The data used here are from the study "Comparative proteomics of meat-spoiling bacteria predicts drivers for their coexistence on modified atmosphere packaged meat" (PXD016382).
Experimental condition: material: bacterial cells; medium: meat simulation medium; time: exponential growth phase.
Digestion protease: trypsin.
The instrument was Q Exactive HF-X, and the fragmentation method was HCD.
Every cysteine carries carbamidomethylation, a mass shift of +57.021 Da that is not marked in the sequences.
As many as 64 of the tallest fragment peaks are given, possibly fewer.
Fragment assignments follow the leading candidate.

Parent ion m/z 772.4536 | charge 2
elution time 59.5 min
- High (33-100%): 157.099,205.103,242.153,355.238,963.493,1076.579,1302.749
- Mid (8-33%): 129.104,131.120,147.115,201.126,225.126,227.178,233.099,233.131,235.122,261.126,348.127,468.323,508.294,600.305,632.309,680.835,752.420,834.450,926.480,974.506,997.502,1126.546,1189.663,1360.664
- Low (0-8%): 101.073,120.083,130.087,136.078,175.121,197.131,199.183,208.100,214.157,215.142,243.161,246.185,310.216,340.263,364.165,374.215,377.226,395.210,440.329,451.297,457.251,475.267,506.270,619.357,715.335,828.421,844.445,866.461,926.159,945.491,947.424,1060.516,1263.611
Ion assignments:
147.115: y1
246.185: y2
377.226: y3
506.270: y4
619.357: y5
374.215: y6++
834.450: y7
963.493: y8
1076.579: y9
1189.663: y10
1302.749: y11
242.153: b2
355.238: b3
468.323: b4
129.104: y1-H2O
130.087: y1-NH3
945.491: y8-H2O
225.126: b2-NH3
451.297: b4-NH3
214.157: a2
440.329: a4
199.183: internal LL-CO
227.178: internal LL
340.263: internal LLI
101.073: imm. Q
Peptide: LQLLIESQLEMVK - 99%
Modifications: none
Molecular formula: C69H122N16O21S
Mass error: +15.2 ppm
Intensity explained: 52%
Protein: DivIVA domain-containing protein (RAK27_15950, A0AAW9JTH2)
Location: 132-144
Taxon: Carnobacterium maltaromaticum
Measured neutral mass: 1542.893 Da
Order not shown by the fragments: L1-Q2